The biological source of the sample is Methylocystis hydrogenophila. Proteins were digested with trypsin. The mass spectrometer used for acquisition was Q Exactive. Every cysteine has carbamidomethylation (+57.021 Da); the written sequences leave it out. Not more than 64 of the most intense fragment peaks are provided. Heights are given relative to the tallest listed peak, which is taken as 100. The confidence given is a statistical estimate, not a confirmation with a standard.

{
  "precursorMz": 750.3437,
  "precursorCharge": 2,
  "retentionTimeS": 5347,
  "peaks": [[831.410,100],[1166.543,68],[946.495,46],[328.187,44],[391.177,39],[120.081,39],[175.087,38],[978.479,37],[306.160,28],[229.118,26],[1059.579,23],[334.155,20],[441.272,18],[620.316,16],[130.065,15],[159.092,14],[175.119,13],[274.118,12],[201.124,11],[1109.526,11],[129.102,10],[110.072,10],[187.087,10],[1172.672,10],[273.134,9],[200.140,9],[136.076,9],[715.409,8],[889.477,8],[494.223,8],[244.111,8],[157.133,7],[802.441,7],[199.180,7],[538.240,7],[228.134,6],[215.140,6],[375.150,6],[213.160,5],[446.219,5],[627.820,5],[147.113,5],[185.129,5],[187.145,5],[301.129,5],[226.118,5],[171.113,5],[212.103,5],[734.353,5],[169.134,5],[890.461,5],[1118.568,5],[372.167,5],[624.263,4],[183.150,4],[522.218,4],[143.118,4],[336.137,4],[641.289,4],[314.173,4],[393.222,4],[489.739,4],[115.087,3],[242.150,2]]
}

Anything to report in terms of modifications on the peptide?
No modification to report.

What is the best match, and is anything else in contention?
{"FWGMFPNPAYNR": 0.99}

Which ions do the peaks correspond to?
F immonium at 120.08; Y immonium at 136.08; W immonium at 159.09; y1 at 175.12; int PN at 212.10; a2 at 306.16; b2 at 334.16; int GMF at 336.14; int WGM at 375.15; b3 at 391.18; y8++ at 489.74; a4 at 494.22; b4 at 522.22; y5 at 620.32; y6 at 734.35; y7 at 831.41; y8 at 978.48; y9 at 1109.53; y10 at 1166.54

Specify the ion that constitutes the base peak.
It is y7 at m/z 831.410: the last 7 residues (PNPAYNR), charge 1+.

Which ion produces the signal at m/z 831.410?
The signal at m/z 831.410 is annotated y7: the last 7 residues (PNPAYNR), charge 1+.

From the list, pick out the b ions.
b2, b3 and b4.